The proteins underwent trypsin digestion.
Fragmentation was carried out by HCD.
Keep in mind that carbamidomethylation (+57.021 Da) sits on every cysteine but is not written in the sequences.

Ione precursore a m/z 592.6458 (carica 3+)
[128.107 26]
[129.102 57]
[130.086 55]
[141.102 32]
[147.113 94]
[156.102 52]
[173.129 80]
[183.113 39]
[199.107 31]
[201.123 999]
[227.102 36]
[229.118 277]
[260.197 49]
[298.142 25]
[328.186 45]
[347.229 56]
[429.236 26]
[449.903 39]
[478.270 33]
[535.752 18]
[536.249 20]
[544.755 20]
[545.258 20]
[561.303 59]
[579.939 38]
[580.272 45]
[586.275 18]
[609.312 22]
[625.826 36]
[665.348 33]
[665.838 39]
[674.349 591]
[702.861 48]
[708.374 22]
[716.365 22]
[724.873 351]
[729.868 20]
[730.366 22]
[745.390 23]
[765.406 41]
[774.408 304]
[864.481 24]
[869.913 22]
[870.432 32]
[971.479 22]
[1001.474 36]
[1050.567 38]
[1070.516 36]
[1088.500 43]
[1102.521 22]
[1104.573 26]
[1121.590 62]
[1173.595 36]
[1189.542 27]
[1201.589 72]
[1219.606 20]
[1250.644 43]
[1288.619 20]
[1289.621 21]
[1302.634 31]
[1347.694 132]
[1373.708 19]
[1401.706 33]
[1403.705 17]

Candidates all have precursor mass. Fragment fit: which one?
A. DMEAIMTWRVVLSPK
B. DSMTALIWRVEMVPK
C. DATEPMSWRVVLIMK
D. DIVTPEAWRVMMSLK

D, DIVTPEAWRVMMSLK. b and y ions matched to peaks: 1 for A, 3 for B, 1 for C and 19 for D.

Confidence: 99%
Peak labels: 129.102 = y1-H2O, 130.086 = y1-NH3, 147.113 = y1, 199.107 = internal-TP, 201.123 = a2, 227.102 = internal-PE, 229.118 = b2, 260.197 = y2, 298.142 = internal-PEA, 328.186 = b3, 347.229 = y3, 429.236 = b4, 478.270 = y4, 561.303 = y9^2, 609.312 = y5, 625.826 = y10^2, 665.348 = y11-H2O^2, 665.838 = y11-NH3^2, 674.349 = y11^2, 708.374 = y6, 716.365 = y12-NH3^2, 724.873 = y12^2, 765.406 = y13-H2O^2, 774.408 = y13^2, 864.481 = y7, 1050.567 = y8, 1104.573 = y9-NH3, 1121.590 = y9, 1250.644 = y10, 1347.694 = y11